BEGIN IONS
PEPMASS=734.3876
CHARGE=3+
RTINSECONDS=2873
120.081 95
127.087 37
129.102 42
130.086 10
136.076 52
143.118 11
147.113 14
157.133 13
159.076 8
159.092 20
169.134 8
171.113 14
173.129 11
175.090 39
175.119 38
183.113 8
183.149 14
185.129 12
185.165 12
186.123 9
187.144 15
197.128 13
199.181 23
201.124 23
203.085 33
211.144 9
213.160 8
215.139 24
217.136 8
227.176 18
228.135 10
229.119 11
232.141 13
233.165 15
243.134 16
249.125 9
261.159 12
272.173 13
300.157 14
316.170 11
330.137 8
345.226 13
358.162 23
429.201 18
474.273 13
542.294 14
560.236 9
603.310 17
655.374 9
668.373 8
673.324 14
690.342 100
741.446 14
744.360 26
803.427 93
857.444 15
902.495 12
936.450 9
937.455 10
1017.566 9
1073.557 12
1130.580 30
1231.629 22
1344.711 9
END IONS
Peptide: AMLEDIAILTGGNVISEELGR
Estimated probability: 99%
PTMs: none | Formula: C94H161N25O33S | Precursor mass error: +0.0 ppm | Explained intensity: 64% | Bond coverage: 17 of 20 | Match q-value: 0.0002
Fragment assignments:
- 143.118: int LG-28
- 157.133: int IA-28
- 159.076: int TG
- 171.113: int LG
- 173.129: int IS-28
- 175.090: a2
- 175.119: y1
- 183.113: int IS-18
- 185.129: int IA
- 185.165: int VI-28
- 187.144: int LT-28
- 197.128: int LT-18
- 199.181: int IL-28
- 201.124: int IS
- 203.085: b2
- 213.160: int VI
- 215.139: int LT
- 227.176: int IL
- 229.119: int DI
- 232.141: y2
- 243.134: int LE
- 300.157: int DIA
- 316.170: b3
- 345.226: y3
- 358.162: int LED
- 429.201: int EDIA
- 474.273: y4
- 560.236: b5
- 603.310: y5
- 673.324: b6
- 690.342: y6
- 744.360: b7
- 803.427: y7
- 857.444: b8
- 902.495: y8
- 1073.557: y10
- 1130.580: y11
- 1231.629: y12
- 1344.711: y13

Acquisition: Protease for the digest: trypsin. The instrument was Q Exactive HF, and the fragmentation method was HCD.